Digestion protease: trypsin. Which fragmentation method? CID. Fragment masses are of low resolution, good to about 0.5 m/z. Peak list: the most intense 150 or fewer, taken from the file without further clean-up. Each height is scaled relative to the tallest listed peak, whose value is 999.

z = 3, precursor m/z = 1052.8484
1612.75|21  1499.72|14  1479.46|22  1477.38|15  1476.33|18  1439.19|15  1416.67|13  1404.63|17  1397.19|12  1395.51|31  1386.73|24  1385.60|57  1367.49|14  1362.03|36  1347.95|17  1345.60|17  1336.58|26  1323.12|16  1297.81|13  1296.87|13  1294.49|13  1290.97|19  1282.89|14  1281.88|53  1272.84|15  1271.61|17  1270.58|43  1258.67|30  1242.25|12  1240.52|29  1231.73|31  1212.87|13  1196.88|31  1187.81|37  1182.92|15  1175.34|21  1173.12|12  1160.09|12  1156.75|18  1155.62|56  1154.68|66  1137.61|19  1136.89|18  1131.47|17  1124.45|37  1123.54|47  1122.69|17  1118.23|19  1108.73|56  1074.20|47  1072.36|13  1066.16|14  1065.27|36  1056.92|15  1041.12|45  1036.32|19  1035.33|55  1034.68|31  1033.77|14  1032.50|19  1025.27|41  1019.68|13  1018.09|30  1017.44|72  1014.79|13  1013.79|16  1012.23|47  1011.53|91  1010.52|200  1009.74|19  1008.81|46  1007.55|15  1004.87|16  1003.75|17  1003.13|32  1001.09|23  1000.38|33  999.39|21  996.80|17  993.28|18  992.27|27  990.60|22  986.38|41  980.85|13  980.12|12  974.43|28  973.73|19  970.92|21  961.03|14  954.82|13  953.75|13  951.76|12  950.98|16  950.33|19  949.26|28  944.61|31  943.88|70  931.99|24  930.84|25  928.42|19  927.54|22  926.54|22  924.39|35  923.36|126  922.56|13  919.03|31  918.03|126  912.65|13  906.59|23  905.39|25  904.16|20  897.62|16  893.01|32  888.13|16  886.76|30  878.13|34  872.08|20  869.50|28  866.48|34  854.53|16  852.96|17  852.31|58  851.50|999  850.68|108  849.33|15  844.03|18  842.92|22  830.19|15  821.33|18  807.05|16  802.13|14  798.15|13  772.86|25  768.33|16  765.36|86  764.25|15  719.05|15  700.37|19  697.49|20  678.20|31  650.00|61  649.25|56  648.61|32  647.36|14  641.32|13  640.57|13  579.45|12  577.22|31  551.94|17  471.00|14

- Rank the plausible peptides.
  ISPHPVSGQNLQSAQNLDFLSGTSTGGSNSR, probability 0.99

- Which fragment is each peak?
  - 1010.52: y11
- 923.36: y10
- 1011.53: y11 13C
- 765.36: y8
- 1385.60: y14
- 1123.54: y12
- 1074.20: b20++
- 1270.58: y13
- 1124.45: y12 13C
- 924.39: y10 13C
- 866.48: y9
- 678.20: y7
- 577.22: y6
- 1258.67: b12
- 772.86: b15++
- 905.39: y10-H2O
- 1386.73: y14 13C
- 1612.75: y16
- 1271.61: y13 13C